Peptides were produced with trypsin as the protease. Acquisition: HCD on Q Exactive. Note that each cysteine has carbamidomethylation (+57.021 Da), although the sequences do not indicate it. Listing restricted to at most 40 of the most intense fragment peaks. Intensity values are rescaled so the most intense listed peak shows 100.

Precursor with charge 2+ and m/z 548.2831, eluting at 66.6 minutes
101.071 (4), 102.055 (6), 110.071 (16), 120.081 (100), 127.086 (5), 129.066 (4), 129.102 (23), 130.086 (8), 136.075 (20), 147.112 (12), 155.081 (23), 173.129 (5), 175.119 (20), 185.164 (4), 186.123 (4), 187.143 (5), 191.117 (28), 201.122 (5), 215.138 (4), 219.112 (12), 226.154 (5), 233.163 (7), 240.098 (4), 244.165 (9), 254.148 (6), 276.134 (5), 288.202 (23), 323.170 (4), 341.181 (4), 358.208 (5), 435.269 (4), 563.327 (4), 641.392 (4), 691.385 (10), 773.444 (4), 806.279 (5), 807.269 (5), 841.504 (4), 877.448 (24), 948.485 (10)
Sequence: FAGEQQFLR
ID confidence: secure
Alternatives: n/a
Mods: none; Calculated mass: 1094.5509 Da; Precursor error: +0.7 ppm; Cleavages seen: 8 of 8; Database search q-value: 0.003; Neutral mass: 1094.552 Da; Termini: one end was not made by the enzyme; Order taken from the database: none
Interpreted peaks:
- Q immonium, 101.071
- E immonium, 102.055
- F immonium, 120.081
- int. AG, 129.066
- y1, 175.119
- a2, 191.117
- b2, 219.112
- b3, 276.134
- y2, 288.202
- y3, 435.269
- y4, 563.327
- y5, 691.385
- y7, 877.448
- y8, 948.485